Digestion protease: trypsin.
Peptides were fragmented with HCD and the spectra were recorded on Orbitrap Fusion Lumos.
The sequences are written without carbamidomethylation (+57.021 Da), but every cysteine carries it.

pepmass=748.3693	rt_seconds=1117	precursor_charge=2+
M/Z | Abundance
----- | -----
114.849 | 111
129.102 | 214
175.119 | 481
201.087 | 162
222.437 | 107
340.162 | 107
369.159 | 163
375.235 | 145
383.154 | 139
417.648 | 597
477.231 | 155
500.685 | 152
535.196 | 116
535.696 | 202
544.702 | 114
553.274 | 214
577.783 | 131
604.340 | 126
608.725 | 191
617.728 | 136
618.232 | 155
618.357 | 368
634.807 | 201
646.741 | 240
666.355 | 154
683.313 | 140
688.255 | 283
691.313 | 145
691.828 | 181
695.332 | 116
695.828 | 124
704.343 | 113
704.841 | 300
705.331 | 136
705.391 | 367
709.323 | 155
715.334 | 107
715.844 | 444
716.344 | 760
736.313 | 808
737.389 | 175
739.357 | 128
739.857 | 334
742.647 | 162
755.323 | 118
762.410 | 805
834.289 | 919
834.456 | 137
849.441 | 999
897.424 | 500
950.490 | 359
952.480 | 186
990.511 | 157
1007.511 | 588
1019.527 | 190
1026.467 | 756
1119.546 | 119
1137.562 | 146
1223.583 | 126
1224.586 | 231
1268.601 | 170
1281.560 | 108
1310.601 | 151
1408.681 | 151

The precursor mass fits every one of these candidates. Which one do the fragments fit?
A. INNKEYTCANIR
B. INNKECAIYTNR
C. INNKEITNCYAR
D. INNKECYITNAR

Select B (INNKECAIYTNR). Compare the matched b and y ions: 7 for A, 10 for B, 7 for C and 8 for D.

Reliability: 0.99
Interpreted peaks: 175.119 -> y1, 553.274 -> y4, 666.355 -> y5, 737.389 -> y6, 897.424 -> y7, 1026.467 -> y8, 577.783 -> y9(2+), 1268.601 -> y10, 634.807 -> y10(2+), 691.828 -> y11(2+), 683.313 -> y11-17(2+), 739.357 -> p-18(2+), 739.857 -> p-17(2+)